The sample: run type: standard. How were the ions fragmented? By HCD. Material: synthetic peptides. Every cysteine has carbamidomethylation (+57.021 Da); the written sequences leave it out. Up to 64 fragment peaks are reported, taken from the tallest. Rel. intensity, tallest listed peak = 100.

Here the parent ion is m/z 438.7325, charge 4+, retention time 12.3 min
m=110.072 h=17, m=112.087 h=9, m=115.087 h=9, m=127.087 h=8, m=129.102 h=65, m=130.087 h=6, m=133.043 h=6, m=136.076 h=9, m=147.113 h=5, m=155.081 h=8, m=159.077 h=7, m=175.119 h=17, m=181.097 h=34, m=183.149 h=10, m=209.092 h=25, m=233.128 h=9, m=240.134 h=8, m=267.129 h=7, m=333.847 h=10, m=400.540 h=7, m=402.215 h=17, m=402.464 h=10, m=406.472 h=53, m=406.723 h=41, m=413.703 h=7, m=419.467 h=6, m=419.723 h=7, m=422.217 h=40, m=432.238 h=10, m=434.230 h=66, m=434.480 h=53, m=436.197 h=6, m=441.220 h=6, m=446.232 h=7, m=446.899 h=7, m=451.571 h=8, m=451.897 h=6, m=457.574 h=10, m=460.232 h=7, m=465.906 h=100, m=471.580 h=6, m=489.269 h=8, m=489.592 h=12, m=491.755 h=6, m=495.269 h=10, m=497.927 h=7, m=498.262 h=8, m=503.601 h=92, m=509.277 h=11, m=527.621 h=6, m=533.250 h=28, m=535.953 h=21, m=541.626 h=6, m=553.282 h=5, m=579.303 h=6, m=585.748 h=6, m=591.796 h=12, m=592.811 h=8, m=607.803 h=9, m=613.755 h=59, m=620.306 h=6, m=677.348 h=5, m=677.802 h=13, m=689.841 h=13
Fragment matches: {"175.119": "y1", "436.197": "y3", "533.250": "y4", "267.129": "y4^2", "422.217": "y7^2", "333.847": "y8^3", "400.540": "y10^3", "471.580": "y12^3", "509.277": "y13^3", "541.626": "y14^3", "406.472": "y14^4", "413.703": "y7-NH3^2", "491.755": "y8-NH3^2", "591.796": "y10-NH3^2", "209.092": "b2-H2O", "434.230": "p-H2O^4", "434.480": "p-NH3^4", "112.087": "imm R-NH3", "133.043": "imm C(cam)", "406.723": "y14^4 isotope"}
Potential peptides: {"EPLGRAERPGRPCTR": "firm, 99%"}
PTMs: only the fixed ones
Elemental formula: C71H122N28O22S
Calculated mass: 1750.9009 Da
Precursor error: -0.0 ppm
Explained intensity: 38%
Bond coverage: 9 of 14